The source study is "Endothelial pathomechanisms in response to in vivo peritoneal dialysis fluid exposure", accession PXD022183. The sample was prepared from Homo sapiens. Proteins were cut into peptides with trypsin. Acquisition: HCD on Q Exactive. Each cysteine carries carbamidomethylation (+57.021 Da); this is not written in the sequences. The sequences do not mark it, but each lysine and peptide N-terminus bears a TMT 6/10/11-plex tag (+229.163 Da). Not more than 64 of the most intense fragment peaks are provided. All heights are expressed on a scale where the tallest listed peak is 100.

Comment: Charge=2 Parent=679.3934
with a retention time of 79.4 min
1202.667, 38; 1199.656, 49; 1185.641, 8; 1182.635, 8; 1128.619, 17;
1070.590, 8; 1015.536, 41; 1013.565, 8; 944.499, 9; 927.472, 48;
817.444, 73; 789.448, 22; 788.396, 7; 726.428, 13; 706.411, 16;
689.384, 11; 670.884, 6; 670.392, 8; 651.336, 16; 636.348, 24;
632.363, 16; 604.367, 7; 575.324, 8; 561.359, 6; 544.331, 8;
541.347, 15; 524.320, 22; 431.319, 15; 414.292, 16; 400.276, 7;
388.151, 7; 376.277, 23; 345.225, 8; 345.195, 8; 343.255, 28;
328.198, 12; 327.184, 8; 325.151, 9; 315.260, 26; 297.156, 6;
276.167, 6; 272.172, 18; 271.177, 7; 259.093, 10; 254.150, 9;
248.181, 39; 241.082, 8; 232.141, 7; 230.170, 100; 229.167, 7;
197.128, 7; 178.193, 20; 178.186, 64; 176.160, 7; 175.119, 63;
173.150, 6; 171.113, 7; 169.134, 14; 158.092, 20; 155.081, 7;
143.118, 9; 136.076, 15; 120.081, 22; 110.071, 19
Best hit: LAW[Dioxidation]GQPVGLR, 90%
PTMs: dioxidation on W3; Precursor mass error: +0.4 ppm; Cleavages seen: 8 of 9; Protein match: Glutamine--tRNA ligase (QARS1, P47897); Residues: 630-639; Stretches of unproven order: P6-V7
Annotation: 175.119 = y1; 345.225 = y3; 541.347 = y5; 271.177 = y5(2+); 726.428 = y7; 944.499 = y8; 1015.536 = y9; 343.255 = b1; 414.292 = b2; 632.363 = b3; 689.384 = b4; 817.444 = b5; 1013.565 = b7; 1070.590 = b8; 158.092 = y1-NH3; 328.198 = y3-NH3; 524.320 = y5-NH3; 927.472 = y8-NH3; 315.260 = a1; 604.367 = a3; 789.448 = a5; 670.392 = parent-H2O(2+); 670.884 = parent-NH3(2+); 254.150 = int(PVG); 230.170 = tag ion